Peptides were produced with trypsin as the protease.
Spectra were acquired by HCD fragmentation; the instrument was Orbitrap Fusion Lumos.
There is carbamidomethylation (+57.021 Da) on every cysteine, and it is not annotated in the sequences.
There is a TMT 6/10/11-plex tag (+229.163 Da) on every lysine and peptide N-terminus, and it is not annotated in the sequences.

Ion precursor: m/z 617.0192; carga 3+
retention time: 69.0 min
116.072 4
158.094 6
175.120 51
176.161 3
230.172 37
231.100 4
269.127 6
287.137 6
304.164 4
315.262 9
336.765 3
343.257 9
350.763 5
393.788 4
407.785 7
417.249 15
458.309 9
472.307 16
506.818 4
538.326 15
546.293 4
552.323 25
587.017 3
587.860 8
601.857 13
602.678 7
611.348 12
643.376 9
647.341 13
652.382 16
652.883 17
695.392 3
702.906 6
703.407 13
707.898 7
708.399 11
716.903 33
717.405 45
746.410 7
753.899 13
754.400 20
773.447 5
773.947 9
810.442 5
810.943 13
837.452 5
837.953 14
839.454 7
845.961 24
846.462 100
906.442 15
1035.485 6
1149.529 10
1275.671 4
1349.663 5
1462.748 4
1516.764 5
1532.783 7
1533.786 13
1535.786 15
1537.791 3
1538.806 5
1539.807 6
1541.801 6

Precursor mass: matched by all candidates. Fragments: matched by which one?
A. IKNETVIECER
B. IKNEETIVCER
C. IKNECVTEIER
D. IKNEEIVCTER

The answer is C. Matching b and y ions: 12 for A, 12 for B, 19 for C and 12 for D.

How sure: 99%
What each peak is: 175.120 is y1, 304.164 is y2, 417.249 is y3, 546.293 is y4, 647.341 is y5, 746.410 is y6, 906.442 is y7, 1035.485 is y8, 1149.529 is y9, 753.899 is y10^2+, 343.257 is b1, 350.763 is b2^2+, 407.785 is b3^2+, 472.307 is b4^2+, 552.323 is b5^2+, 601.857 is b6^2+, 652.382 is b7^2+, 716.903 is b8^2+, 773.447 is b9^2+, 158.094 is y1-NH3, 287.137 is y2-NH3, 643.376 is b7-H2O^2+, 707.898 is b8-H2O^2+, 315.262 is a1, 611.348 is prec-NH3^3+, 231.100 is int TE, 230.172 is intact tag, 652.883 is b7^2+ isotope, 708.399 is b8-H2O^2+ isotope, 717.405 is b8^2+ isotope, 754.400 is y10^2+ isotope, 773.947 is b9^2+ isotope